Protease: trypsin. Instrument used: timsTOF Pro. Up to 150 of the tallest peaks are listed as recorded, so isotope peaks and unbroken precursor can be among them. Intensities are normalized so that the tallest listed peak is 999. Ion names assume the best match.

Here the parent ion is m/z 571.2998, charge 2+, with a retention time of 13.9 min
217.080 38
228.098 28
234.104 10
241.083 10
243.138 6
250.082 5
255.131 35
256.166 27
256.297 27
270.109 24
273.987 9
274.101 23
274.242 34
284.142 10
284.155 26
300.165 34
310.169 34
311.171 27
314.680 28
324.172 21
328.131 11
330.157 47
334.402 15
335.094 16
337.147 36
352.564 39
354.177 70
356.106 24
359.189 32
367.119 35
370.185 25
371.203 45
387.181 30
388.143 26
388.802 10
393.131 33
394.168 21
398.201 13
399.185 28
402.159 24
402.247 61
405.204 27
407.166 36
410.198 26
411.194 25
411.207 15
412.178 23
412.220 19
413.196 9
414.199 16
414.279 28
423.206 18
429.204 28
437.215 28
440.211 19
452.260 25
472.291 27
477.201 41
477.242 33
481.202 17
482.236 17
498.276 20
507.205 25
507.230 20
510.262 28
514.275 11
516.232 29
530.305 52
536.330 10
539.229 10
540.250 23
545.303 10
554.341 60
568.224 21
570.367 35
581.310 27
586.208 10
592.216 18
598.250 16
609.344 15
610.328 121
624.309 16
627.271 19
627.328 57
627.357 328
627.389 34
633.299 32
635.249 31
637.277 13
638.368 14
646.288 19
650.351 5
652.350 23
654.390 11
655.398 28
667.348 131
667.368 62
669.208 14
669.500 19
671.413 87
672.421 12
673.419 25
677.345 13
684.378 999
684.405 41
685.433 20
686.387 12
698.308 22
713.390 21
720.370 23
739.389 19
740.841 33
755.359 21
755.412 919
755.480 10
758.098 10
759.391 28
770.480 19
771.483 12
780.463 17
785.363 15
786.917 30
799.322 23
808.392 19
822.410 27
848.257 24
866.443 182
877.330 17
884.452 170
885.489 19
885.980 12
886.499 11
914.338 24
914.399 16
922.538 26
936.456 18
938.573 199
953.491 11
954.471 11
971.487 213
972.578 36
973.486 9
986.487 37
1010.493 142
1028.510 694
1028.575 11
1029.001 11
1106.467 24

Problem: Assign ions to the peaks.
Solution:
- 217.080: internal-SE
- 274.101: internal-GSE
- 354.177: internal-PQQ
- 387.181: b4
- 402.247: y3
- 440.211: b5-H2O
- 477.242: y9-H2O(2+)
- 530.305: y4
- 610.328: y5-NH3
- 627.357: y5
- 667.348: y6-NH3
- 684.378: y6
- 755.412: y7
- 866.443: y8-H2O
- 884.452: y8
- 953.491: y9-H2O
- 954.471: y9-NH3
- 971.487: y9
- 1010.493: y10-H2O
- 1028.510: y10

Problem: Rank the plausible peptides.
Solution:
1) IGSEAGPQQVR (99%)

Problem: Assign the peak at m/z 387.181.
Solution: The peak at m/z 387.181 is the ion b4, which here means the first 4 residues (IGSE), charge 1+.

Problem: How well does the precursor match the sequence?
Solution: Error -3.2 ppm vs. calculated m/z 571.3016.

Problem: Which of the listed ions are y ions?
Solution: y3, y4, y5, y6, y7, y8, y9 and y10.

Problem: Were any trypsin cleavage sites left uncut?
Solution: Count: 0.